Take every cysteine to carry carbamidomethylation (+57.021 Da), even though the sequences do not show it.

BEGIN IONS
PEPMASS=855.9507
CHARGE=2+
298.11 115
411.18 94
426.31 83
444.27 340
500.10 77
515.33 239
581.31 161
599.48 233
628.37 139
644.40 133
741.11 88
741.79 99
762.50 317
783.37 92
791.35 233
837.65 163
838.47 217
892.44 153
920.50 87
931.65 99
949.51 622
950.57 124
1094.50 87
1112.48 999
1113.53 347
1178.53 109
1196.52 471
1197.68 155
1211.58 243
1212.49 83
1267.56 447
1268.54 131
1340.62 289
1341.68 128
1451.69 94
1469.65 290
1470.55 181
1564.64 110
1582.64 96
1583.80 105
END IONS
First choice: KLEEVYGTFEAPSLK (0.99)
Mods: none
Precursor mass error: -0.4 ppm
Bond coverage: 12 of 14
Order not fixed by the main ion series: P12-S13, L14-K15
Ion assignments: 426.31 y_4-H2O; 444.27 y_4; 500.10 b_4; 515.33 y_5; 581.31 b_5-H2O; 644.40 y_6; 762.50 b_6; 791.35 y_7; 892.44 y_8; 920.50 b_8; 949.51 y_9; 950.57 y_9 M+1; 1094.50 y_10-H2O; 1112.48 y_10; 1113.53 y_10 M+1; 1178.53 b_10-H2O; 1196.52 b_10; 1197.68 b_10 M+1; 1211.58 y_11; 1212.49 y_11 M+1; 1267.56 b_11; 1268.54 b_11 M+1; 1340.62 y_12; 1341.68 y_12 M+1; 1451.69 b_13; 1469.65 y_13; 1470.55 y_13 M+1; 1582.64 y_14; 1583.80 y_14 M+1

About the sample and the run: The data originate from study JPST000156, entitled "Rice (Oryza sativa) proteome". The biological source of the sample is Oryza sativa. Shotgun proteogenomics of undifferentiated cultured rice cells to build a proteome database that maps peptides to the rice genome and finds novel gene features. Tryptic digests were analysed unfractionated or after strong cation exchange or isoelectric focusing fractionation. Sample conditions: material: undifferentiated cultured cells; extract: tryptic digest. enzyme=trypsin. The experiment used LTQ Orbitrap as its mass spectrometer. Fragment masses are of low resolution, good to about 0.5 m/z.